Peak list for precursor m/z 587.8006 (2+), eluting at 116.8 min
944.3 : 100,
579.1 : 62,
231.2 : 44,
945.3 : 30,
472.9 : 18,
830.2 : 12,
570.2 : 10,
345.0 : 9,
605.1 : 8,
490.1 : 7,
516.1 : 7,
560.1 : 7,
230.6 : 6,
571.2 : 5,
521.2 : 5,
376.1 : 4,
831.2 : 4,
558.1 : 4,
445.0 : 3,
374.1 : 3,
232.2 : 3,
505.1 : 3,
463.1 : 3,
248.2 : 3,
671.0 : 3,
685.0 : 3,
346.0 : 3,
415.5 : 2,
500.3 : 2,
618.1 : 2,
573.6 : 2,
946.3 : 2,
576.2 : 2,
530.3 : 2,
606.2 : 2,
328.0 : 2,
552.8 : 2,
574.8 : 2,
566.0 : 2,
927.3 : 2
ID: (tmt)-IFDPQNPD [0.98]
Modifications: a TMT 6/10/11-plex tag on the N-terminus; Elemental formula: C50[13C]4H80N11[15N]O17; Monoisotopic mass: 1173.5869 Da; Mass error: -0.2 ppm; Backbone bonds with an ion: 5 of 7; From protein: Crk-like protein (CRKL, P46109); Position in protein: 293-300; Observed mass: 1173.587 Da; Specificity: one end was not made by the enzyme
Assigned peaks:
mz,ion
231.2,y2
345.0,y3
472.9,y4
570.2,y5
685.0,y6
490.1,b2
605.1,b3
830.2,b5
944.3,b6
927.3,b6-NH3
571.2,y5 13C
606.2,b3 13C
831.2,b5 13C
945.3,b6 13C

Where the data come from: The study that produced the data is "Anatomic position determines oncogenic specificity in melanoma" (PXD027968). The analysed material came from Homo sapiens. Sample conditions: strain: WM3918; material: melanoma cells; genotype: CRKL overexpression; extract: anti-V5 immunoprecipitation; multiplexed groups: V5-tagged CRKL bait (6 replicates) and untagged CRKL control (5 replicates). The protein sample was treated with trypsin for digestion. Measured on Orbitrap Fusion Lumos (CID). Fragment m/z values are accurate only to about 0.5.